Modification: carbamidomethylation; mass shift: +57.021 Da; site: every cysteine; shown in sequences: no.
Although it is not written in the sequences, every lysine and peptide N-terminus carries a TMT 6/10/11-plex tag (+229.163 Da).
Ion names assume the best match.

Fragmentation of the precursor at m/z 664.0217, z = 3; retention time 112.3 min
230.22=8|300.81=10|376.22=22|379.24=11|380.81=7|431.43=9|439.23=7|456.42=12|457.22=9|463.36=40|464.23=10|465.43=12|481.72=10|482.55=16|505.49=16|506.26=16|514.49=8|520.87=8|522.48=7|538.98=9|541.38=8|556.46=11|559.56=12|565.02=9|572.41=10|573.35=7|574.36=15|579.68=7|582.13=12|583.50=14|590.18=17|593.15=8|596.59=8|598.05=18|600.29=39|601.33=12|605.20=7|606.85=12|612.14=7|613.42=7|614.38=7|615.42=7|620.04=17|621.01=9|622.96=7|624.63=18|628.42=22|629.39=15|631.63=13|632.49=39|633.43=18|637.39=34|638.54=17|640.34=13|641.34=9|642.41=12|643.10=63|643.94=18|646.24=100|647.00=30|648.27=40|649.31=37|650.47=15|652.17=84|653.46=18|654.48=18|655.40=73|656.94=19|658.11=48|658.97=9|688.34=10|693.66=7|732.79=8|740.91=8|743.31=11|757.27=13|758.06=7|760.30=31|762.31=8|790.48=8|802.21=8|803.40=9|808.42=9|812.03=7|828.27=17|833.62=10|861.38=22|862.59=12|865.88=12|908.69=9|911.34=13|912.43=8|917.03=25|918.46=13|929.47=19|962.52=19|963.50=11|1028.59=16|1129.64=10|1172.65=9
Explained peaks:
- 376.22: y(1) +K
- 463.36: y(2) +S
- 600.29: y(3) +H
- 300.81: y(3)++
- 760.30: y(4) +C
- 380.81: y(4)++
- 861.38: y(5) +T
- 962.52: y(6) +T
- 481.72: y(6)++
- 757.27: b(4)
- 929.47: b(6) +AT
- 465.43: b(6)++
- 1028.59: b(7) +V
- 1129.64: b(8) +T
- 743.31: y(4)-NH3
- 658.11: precursor-H2O+++
- 464.23: y(2) isotope
- 601.33: y(3) isotope
- 963.50: y(6) isotope
Hits:
1) LWNNATVTTCHSK	99%
Modified residues: only the fixed ones
Elemental formula: C81[13C]8H142N22[15N]2O25S
Precursor error: -3.8 ppm
Matched intensity: 21%
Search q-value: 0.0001
Cleavage: one end was not made by the enzyme

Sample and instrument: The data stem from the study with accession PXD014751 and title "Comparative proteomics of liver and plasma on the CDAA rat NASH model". Source species: Rattus norvegicus. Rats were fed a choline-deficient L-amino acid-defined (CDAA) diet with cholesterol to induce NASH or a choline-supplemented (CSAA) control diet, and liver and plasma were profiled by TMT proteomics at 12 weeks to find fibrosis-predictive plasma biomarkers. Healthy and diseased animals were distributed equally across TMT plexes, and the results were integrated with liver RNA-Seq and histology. The sample was digested using trypsin. Note that the data were acquired on Orbitrap Fusion Lumos with CID fragmentation. Low-resolution MS/MS; allow 0.5 m/z on fragment masses.